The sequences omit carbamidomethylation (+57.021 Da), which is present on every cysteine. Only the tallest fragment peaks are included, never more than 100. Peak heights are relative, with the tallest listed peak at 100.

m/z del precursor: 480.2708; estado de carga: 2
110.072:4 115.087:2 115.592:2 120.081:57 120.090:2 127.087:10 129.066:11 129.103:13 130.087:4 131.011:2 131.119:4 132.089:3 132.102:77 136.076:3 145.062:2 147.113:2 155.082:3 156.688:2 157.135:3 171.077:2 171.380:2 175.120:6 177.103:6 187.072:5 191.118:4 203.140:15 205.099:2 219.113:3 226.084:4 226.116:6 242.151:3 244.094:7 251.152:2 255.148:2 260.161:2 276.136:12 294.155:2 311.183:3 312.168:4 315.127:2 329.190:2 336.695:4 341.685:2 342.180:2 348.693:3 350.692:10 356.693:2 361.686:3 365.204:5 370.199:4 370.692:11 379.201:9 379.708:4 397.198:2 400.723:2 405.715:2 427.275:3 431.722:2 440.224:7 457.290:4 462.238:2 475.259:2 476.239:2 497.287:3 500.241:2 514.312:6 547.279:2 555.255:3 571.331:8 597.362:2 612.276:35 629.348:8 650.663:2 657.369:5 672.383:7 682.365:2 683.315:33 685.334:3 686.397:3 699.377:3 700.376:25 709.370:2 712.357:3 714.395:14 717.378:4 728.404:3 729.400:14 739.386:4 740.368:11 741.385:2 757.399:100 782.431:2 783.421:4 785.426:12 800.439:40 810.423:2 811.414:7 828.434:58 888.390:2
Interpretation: K(carb)RVSGEGAL
Chance of being right: 85%
Other contenders: none in contention
Mods: carbamylation on K1
Calculated monoisotopic mass: 958.5196 Da
Mass error: +7.8 ppm
Bond coverage: 6 of 8
Measured neutral mass: 958.527 Da
Residues the ladder does not order: K1-V3
Peak annotations: 129.07 (internal GA) | 132.10 (y(1)) | 145.06 (internal SG) | 187.07 (internal GE) | 203.14 (y(2)) | 226.08 (internal GEG-18) | 242.15 (y(3)-18) | 244.09 (internal GEG) | 260.16 (y(3)) | 311.18 (b(2)-17) | 341.69 (b(6)-18^2) | 342.18 (b(6)-17^2) | 350.69 (b(6)^2) | 370.20 (b(7)-18^2) | 370.69 (b(7)-17^2) | 379.20 (b(7)^2) | 405.72 (b(8)-18^2) | 427.28 (b(3)) | 497.29 (b(4)-17) | 514.31 (b(4)) | 571.33 (b(5)) | 672.38 (a(6)) | 682.37 (b(6)-18) | 700.38 (b(6)) | 729.40 (a(7)) | 739.39 (b(7)-18) | 740.37 (b(7)-17) | 757.40 (b(7)) | 800.44 (a(8)) | 810.42 (b(8)-18) | 811.41 (b(8)-17) | 828.43 (b(8))

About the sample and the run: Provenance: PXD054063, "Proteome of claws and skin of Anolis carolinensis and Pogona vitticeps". The study's record names Anolis carolinensis and Pogona vitticeps. Tissue lysed in urea/thiourea/CHAPSO/DTT at 70 °C, homogenized, reduced, alkylated, SP3 bead cleanup, trypsin/LysC digestion, SPE; nano-LC Ultimate 3000 with Orbitrap Exploris 480 and FAIMS. Sample details: material: back skin. Cleaved with trypsin. Peptides were fragmented with HCD and the spectra were recorded on Orbitrap Exploris 480.